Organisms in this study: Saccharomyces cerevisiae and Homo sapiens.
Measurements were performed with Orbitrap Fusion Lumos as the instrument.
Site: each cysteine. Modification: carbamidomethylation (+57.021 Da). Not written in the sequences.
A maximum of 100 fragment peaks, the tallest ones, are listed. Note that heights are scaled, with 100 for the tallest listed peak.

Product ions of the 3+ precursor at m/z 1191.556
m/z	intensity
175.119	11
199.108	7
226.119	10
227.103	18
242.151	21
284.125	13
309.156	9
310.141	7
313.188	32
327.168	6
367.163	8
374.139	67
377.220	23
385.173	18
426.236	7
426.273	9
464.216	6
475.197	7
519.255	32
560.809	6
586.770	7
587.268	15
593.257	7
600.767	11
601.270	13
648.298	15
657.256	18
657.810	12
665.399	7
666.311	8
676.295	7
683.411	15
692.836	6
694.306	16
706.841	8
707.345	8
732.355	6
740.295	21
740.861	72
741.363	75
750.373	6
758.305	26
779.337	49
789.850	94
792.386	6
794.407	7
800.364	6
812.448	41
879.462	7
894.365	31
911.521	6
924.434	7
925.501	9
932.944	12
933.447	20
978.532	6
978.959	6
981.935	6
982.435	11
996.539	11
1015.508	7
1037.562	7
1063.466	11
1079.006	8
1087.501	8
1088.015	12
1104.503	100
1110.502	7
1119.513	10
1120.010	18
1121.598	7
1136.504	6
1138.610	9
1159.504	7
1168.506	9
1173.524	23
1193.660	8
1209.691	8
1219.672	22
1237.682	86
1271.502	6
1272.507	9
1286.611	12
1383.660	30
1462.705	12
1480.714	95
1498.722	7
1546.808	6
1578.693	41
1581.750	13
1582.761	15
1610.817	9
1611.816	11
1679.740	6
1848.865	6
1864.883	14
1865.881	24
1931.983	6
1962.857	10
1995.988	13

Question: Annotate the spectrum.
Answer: y(9) (1104.503), y(13)-98 (1480.714), y(13)^2 (789.850), b(11) (1237.682), y(13)-98^2+i (741.363), y(13)-98^2 (740.861), internal PEM[+15.9949] (374.139), y(6) (779.337), b(7) (812.448), y(13) (1578.693), b(3) (313.188), y(4) (519.255), y(7) (894.365), y(12)-98 (1383.660), y(17)-98+i (1865.881), y(10)-98 (1173.524), b(11)-18 (1219.672), b(2) (242.151), y(17)-98^2+i (933.447), internal EP (227.103), internal PEM[+15.9949]PGE (657.256), internal PGET (385.173), y(20)-98^2+i (1120.010), b(6) (683.411), y(14)-98+i (1582.761), y(10)-98^2 (587.268), y(5) (648.298), y(17)-98 (1864.883), internal PGE (284.125), y(14)-98 (1581.750), y(17)-98^2 (932.944), y(11)-98 (1286.611), y(1) (175.119), b(14)+i (1611.816), y(17)^2+i (982.435), y(20)-98^2 (1119.513), internal PQ (226.119), y(17) (1962.857), y(20)^2 (1168.506), b(14) (1610.817), internal PQT-18 (309.156), b(4) (426.273), b(10) (1138.610), y(10)+i (1272.507), a(11) (1209.691), y(28)^3 (1087.501), b(6)-18 (665.399), internal PPLS[+79.9663] (475.197), b(9) (1037.562), b(10)-17 (1121.598), internal TP (199.108), internal PQTV (426.236), b(14)-64 (1546.808), y(14) (1679.740), b(10)-18^2 (560.809), internal PQT (327.168), y(20)-64^2 (1136.504), y(10) (1271.502), y(17)^2 (981.935)

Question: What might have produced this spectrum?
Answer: LQALKEEPQTVPEM[+15.9949]PGETPPLS[+79.9663]PIDMESQER
Assignment confidence: secure, 99%